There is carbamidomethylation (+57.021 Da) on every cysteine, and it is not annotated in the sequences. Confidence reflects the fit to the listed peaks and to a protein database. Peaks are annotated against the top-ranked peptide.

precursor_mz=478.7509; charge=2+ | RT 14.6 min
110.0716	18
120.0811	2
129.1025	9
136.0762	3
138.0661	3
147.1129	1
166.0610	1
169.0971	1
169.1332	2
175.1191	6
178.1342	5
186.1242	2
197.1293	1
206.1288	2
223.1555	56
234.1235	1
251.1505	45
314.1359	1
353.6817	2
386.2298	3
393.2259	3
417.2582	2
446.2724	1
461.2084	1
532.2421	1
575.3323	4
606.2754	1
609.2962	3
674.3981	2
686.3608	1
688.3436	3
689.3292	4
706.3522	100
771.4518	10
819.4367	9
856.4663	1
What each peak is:
y1	175.1191
y3	393.2259
y5	609.2962
y6	706.3522
y6^2	353.6817
y7	819.4367
b2	251.1505
y6-H2O	688.3436
y6-NH3	689.3292
a2	223.1555
internal PSE	314.1359
internal PSEFA	532.2421
immonium H	110.0716
immonium F	120.0811
Peptide candidates:
1. HLPSEFAR - 99%
Mods: none
Molecular formula: C43H65N13O12
Monoisotopic mass: 955.4876 Da
Explained intensity: 81%
Bond coverage: 5 of 7
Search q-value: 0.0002
Observed mass: 955.487 Da

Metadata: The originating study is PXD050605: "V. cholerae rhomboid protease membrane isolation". This sample is of Vibrio cholerae O1 biovar El Tor str. N16961 origin. Experimental condition: strain: N16961; material: membrane fraction; fraction: gel band 10. Protein digestion was performed with trypsin. Spectra from Orbitrap Fusion Lumos.